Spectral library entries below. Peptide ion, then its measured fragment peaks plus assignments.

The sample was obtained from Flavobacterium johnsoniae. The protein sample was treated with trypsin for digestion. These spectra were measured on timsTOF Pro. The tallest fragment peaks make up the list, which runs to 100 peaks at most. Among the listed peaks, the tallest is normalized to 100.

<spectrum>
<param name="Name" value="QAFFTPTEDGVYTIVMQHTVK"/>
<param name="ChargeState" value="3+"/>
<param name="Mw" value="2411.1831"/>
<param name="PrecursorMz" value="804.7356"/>
<peak_mz>221.130 223.105 240.133 274.182 283.148 302.471 347.172 347.235 366.183 368.715 387.168 403.149 428.212 430.262 432.193 449.222 477.212 478.767 484.286 494.236 503.240 532.238 560.251 561.254 565.767 567.299 571.280 577.276 578.263 579.281 591.812 595.296 600.267 611.817 613.355 617.270 629.288 640.323 640.988 648.348 692.877 693.857 694.383 697.871 699.541 700.316 711.313 714.366 722.830 726.444 727.320 729.722 736.416 742.391 743.387 750.728 762.337 766.332 768.346 775.393 780.420 793.395 798.407 798.760 799.735 799.893 818.415 826.393 842.446 844.445 852.433 870.452 887.951 911.971 932.497 939.468 951.461 955.541 961.525 961.976 974.833 1040.512 1056.580 1057.626 1078.470 1095.041 1102.536 1114.150 1147.561 1182.620 1219.652 1441.620 1442.654 1817.912 1918.964 2066.027 2213.092 2350.220 2395.193 2412.274</peak_mz>
<y>4 5 5 6 5 5 13 5 10 6 5 5 5 4 5 5 5 5 9 4 6 5 10 10 8 10 5 4 10 9 5 5 5 6 7 6 6 6 6 12 6 5 5 5 5 5 5 5 5 7 6 5 26 7 31 6 11 8 4 5 12 6 5 6 24 7 5 5 8 4 5 5 6 11 7 5 9 14 6 6 4 5 26 4 7 5 6 6 8 8 6 5 7 100 45 43 32 19 55 21</y>
<label>"" "" "" "" "" "" "b3" "" "internal-AFF" "" "" "internal-TEDG" "" "" "" "" "b4-NH3" "" "y4" "b4" "" "" "" "" "" "" "" "b5-H2O" "b5-NH3" "" "" "b5" "" "" "" "" "" "" "" "" "" "" "" "" "" "" "" "" "" "" "" "" "" "" "y6" "" "" "" "" "" "" "b7" "" "" "" "" "" "" "y7" "" "" "" "" "" "" "" "y17-NH3^2" "y8" "" "" "" "" "y9" "" "" "" "" "" "" "" "y10" "" "" "y16" "y17" "y18" "y19" "" "" ""</label>
</spectrum>
Reliability: very high

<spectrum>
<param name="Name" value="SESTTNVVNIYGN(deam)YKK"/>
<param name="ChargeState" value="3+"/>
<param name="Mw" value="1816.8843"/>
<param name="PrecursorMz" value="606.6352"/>
<peak_mz>249.153 254.112 310.209 329.199 338.137 352.187 370.179 373.192 388.201 409.693 438.270 439.263 440.281 451.198 471.192 482.225 486.217 488.194 490.266 492.949 497.271 500.756 502.174 504.245 505.239 514.761 518.270 523.764 526.234 530.260 532.633 534.271 534.300 534.963 537.295 550.300 553.291 553.306 557.295 566.227 566.299 566.819 576.287 580.953 584.320 594.612 601.303 601.645 602.240 604.826 610.319 620.249 637.301 645.297 657.291 657.340 660.357 667.272 671.352 684.284 694.324 707.877 719.288 719.317 742.421 753.364 758.388 760.099 773.385 775.387 778.377 783.355 792.886 793.404 793.926 801.414 801.461 804.019 810.953 828.466 849.403 877.422 886.470 887.470 914.414 946.446 992.039 1000.515 1000.541 1001.495 1020.475 1046.513 1082.465 1082.569 1099.608 1109.559 1110.546 1198.651 1314.718 1602.827</peak_mz>
<y>5 5 6 5 6 6 11 6 9 8 22 6 12 5 7 7 9 11 6 6 12 6 6 6 14 7 6 7 7 8 5 9 8 7 6 6 5 5 7 7 6 7 5 7 5 8 36 9 9 6 52 21 5 6 8 5 18 13 5 10 7 11 5 28 5 7 6 7 32 14 5 7 5 7 5 33 5 6 16 6 7 6 7 7 5 5 5 23 7 7 5 6 5 5 13 5 8 9 5 100</y>
<label>"" "" "" "" "" "" "" "" "" "" "y3" "" "" "" "" "" "" "b5-H2O" "internal-VNIY" "" "" "y8^2" "" "" "" "" "" "" "" "" "" "" "" "" "" "y9^2" "y4" "" "" "" "" "" "" "" "" "" "" "" "b6-H2O" "" "y5" "b6" "" "" "" "" "" "" "" "" "" "" "" "b7" "" "" "" "" "y6" "" "" "" "y14-NH3^2" "" "" "y14^2" "" "" "" "" "" "" "y7" "y7 13C" "b9-H2O" "" "" "y8" "" "" "" "" "" "y9-NH3" "" "" "" "y10" "" ""</label>
</spectrum>
Reliability: very high

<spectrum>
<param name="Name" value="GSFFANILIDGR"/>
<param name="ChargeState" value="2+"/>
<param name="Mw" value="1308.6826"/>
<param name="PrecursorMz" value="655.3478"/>
<peak_mz>232.140 246.121 267.148 272.112 274.118 292.130 295.144 300.133 318.141 333.156 341.216 345.153 347.166 363.164 364.165 366.176 378.178 394.175 411.200 412.254 418.241 421.186 439.195 442.164 446.240 452.200 460.189 460.249 462.260 463.200 464.227 479.264 482.241 483.286 492.219 493.232 501.255 509.786 510.232 514.303 532.779 536.213 548.939 550.293 556.302 559.322 561.245 562.237 573.267 573.335 574.794 575.303 576.274 578.293 579.257 583.315 589.247 606.251 624.269 633.299 633.327 635.319 640.356 646.338 649.293 663.315 668.338 675.309 685.288 686.417 692.345 693.340 702.322 707.388 709.365 719.354 720.335 737.356 738.369 783.418 783.437 800.462 803.462 805.428 811.433 823.426 832.442 834.457 840.454 850.443 854.474 871.497 882.458 882.478 1000.550 1018.566 1165.641 1244.641 1273.681 1292.666</peak_mz>
<y>6 2 1 1 18 4 4 3 2 7 1 3 12 1 2 2 2 4 9 4 4 5 6 5 1 1 2 30 3 1 3 3 9 1 3 2 1 2 11 1 1 3 1 3 1 4 2 2 3 100 1 1 3 2 11 6 2 18 8 1 2 2 2 4 3 3 1 2 2 39 3 5 3 1 5 3 13 6 6 2 5 84 3 3 1 2 1 1 2 5 6 94 3 2 3 36 3 3 4 5</y>
<label>"y2" "" "internal-FF-CO" "" "b3-H2O" "b3" "internal-FF" "" "" "internal-FAN" "internal-NIL" "" "y3" "" "" "" "" "" "a4" "internal-ANIL" "" "b4-H2O" "b4" "" "internal-FANI" "" "" "y4" "" "" "" "" "a5" "" "b5-H2O" "" "" "y9^2" "b5" "" "" "" "" "" "y5-NH3" "" "" "" "" "y5" "" "" "" "" "" "y10^2" "" "" "b6" "" "" "" "" "p-H2O^2" "" "" "" "" "" "y6" "" "" "" "" "a7" "b7-H2O" "b7-NH3" "b7" "" "" "y7-NH3" "y7" "" "" "" "" "b8-H2O" "" "" "b8" "y8-NH3" "y8" "" "" "y9-H2O" "y9" "y10" "" "" ""</label>
</spectrum>
Reliability: very high